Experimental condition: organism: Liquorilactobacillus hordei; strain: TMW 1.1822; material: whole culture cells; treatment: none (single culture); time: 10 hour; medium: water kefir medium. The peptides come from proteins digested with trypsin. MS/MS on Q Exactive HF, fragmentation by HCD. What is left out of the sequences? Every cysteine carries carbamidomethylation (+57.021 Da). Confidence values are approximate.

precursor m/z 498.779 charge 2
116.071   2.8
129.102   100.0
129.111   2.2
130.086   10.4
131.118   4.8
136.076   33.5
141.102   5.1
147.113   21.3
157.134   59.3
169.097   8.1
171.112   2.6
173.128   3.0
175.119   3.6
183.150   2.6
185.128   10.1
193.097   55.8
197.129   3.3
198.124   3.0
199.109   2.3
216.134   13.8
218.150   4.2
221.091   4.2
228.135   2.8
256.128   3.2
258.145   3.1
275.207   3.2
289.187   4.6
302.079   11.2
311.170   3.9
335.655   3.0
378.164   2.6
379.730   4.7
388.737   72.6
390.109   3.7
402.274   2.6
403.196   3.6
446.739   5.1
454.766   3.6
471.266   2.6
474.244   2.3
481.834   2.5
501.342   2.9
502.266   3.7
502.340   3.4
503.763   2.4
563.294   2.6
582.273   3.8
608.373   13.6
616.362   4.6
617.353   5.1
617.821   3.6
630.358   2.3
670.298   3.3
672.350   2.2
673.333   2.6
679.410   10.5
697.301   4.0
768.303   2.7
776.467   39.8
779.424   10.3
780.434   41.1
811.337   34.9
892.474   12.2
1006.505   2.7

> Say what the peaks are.
147.113 y1 +K, 275.207 y2 +K, 608.373 y5 +SFV, 679.410 y6 +A, 776.467 y7 +P, 388.737 y7^2, 221.091 b2 +GY, 129.102 y1-H2O, 130.086 y1-NH3, 379.730 y7-H2O^2, 193.097 a2, 256.128 internal PAS, 403.196 internal PASF, 502.266 internal PASFV, 630.358 internal PASFVK, 136.076 imm. Y

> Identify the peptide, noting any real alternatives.
GYPASFVKK, probability 95%

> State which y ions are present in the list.
y1, y2, y5, y6 and y7.

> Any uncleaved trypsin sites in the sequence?
Yes: after K8 (1 in all).

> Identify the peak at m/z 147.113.
The ion at m/z 147.113 is y1, corresponding to the last residue (K), charge 1+.

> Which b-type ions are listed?
b2.